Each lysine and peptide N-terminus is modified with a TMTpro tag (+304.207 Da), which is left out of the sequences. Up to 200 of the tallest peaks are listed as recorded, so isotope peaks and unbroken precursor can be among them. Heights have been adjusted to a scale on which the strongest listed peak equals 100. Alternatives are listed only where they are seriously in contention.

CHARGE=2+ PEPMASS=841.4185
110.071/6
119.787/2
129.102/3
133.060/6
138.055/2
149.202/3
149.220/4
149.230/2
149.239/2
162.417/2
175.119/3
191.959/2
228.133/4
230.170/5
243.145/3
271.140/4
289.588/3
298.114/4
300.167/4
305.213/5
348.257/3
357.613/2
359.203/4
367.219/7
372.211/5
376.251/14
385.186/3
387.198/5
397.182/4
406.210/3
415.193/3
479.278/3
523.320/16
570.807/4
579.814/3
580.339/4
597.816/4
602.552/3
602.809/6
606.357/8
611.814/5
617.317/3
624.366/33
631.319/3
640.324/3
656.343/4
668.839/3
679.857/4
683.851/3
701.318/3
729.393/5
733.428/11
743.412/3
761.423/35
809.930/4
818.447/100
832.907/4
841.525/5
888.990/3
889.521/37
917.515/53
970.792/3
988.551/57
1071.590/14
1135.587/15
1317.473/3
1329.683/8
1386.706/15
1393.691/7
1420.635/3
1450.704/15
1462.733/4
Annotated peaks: 376.251 (b1) | 523.320 (b2) | 624.366 (b3) | 761.423 (b4) | 818.447 (b5) | 917.515 (b6) | 988.551 (b7) | 1135.587 (b8) | 611.814 (b9²⁺) | 640.324 (b10²⁺) | 668.839 (b11²⁺) | 1393.691 (b12) | 1450.704 (b13) | 271.140 (y3-H2O) | 701.318 (y9-CH4SO) | 606.357 (b3-H2O) | 743.412 (b4-H2O) | 1071.590 (b8-CH4SO) | 602.809 (b9-H2O²⁺) | 631.319 (b10-H2O²⁺) | 1329.683 (b12-CH4SO) | 1386.706 (b13-CH4SO) | 348.257 (a1) | 733.428 (a4) | 889.521 (a6) | 832.907 (precursor-NH3²⁺) | 228.133 (int. GVA) | 110.071 (immonium H) | 305.213 (intact tag)
Best match: AFTHGVAM[Oxidation]SGGGGVN (99%)
Mods: oxidation on M8
Molecular formula: C65[13C]7H113N19[15N]2O23S
Error: +0.6 ppm
Explained intensity: 77%
Backbone bonds with an ion: 13 of 14
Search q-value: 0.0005
Organism: Mus musculus
Precursor neutral mass: 1680.822 Da

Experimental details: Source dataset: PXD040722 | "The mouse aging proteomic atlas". organism=Mus musculus. Sample details: strain: C57BL/6J; genotype: wild type; mixed in run: ages 6, 15, 24 and 30 months. Digestion protease: trypsin. The instrument used was Orbitrap Fusion Lumos.